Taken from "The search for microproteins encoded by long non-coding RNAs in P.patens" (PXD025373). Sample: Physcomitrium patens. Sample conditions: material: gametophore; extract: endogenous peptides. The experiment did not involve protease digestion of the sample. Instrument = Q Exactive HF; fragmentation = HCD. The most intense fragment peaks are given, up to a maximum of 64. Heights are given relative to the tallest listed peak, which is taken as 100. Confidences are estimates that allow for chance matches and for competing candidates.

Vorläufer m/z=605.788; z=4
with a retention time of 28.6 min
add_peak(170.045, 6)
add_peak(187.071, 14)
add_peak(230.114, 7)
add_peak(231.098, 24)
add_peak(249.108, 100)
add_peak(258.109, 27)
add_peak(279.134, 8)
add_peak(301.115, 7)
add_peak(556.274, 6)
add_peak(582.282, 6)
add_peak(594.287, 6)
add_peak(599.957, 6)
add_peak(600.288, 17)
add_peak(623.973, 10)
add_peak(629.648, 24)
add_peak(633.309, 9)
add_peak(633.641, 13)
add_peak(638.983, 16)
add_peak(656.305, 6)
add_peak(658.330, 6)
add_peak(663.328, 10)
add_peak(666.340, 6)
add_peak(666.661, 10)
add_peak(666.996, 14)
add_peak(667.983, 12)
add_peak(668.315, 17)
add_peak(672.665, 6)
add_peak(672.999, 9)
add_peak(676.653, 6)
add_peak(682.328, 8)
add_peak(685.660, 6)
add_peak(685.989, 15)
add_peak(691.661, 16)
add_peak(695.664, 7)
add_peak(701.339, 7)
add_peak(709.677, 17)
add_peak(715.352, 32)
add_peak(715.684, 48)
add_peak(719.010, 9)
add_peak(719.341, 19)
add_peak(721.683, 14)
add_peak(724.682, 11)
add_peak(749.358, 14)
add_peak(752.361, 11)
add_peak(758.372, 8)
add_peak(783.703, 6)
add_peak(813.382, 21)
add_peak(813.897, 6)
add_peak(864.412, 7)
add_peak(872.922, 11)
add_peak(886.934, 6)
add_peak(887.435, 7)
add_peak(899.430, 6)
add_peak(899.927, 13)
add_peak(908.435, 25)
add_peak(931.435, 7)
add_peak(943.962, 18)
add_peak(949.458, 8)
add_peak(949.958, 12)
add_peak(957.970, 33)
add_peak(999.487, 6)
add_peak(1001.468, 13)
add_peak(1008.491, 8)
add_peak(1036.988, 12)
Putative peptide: AGEPGTGKDERNLGDKFNDAVTE, probability 0.99
Molecular formula: C100H158N30O40
Monoisotopic mass: 2419.1252 Da
Intensity explained: 41%
Bonds covered: 11 of 22
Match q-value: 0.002
Species: Physcomitrium patens
Measured neutral mass: 2419.123 Da
Residues whose order the peaks leave open: G2-E3, P4-D9, E10-L13, G14-D15, K16-F17
Marked peaks: a(3) (230.114); y(2)-H2O (231.098); y(2) (249.108); b(3) (258.109); internal NDA (301.115); internal PGTGKD (556.274); b(13)++ (663.328); b(19)+++ (667.983); b(19)+++ M+1 (668.315); b(20)+++ (691.661); y(20)+++ (721.683); b(21)+++ (724.682); b(15)++ (749.358); b(22)+++ (758.372); y(22)+++ (783.703); b(9) (813.382); b(17)++ (886.934); b(17)++ M+1 (887.435); b(18)++ (943.962); b(19)++ (1001.468); b(20)++ (1036.988)